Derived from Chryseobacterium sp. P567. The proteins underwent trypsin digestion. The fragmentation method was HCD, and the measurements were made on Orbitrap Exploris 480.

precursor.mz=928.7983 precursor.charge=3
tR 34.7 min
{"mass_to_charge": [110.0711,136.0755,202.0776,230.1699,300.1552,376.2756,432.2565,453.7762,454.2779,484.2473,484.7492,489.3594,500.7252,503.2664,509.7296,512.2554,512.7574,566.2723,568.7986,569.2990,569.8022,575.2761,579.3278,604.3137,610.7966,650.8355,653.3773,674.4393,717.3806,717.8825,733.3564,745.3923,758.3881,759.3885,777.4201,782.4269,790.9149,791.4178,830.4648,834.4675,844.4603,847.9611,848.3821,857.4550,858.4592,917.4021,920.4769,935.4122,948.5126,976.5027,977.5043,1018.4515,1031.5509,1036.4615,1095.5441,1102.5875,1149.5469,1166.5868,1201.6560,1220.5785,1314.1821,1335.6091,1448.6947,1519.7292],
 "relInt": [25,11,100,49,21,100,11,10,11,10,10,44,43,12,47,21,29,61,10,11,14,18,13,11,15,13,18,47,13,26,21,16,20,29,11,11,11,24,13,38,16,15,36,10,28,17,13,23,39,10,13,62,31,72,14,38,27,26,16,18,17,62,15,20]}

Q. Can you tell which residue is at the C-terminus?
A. K, that is, lysine.

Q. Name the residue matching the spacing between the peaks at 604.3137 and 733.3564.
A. Gap 129.0427: glutamate (E), residue mass 129.0426.

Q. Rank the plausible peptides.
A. [+229.1629]-SGETEDSTIADLAVAM[+15.9949]NC[+57.0215]GQIK[+229.1629]
Confidence in the match: 0.99

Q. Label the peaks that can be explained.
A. y1 376.2756; b8 1036.4615; b11 1335.6091; b8-H2O 1018.4515; whole tag 230.1699; y4 674.4393; y2 489.3594; y6 948.5126; y5 834.4675; y8-CH4SO 1102.5875; b6 848.3821; y7-CH4SO 1031.5509; b9 1149.5469; y8 1166.5868; b7 935.4122; b5 733.3564; int. IAD 300.1552; b13 1519.7292; b10 1220.5785; b7-H2O 917.4021; y9-CH4SO 1201.6560; b12 1448.6947; y7 1095.5441; b3 503.2664; b4 604.3137

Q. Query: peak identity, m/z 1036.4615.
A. m/z 1036.4615 = b8; the first 8 residues (SGETEDST), charge 1+.

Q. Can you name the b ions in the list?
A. b3, b4, b5, b6, b7, b8, b9, b10, b11, b12 and b13.

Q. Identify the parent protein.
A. Enolase (eno, A0A1N7MWF9, Chryseobacterium gambrini), residues 370 to 391; the same sequence is also encoded elsewhere (other genes: 1).

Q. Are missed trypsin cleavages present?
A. Zero missed sites.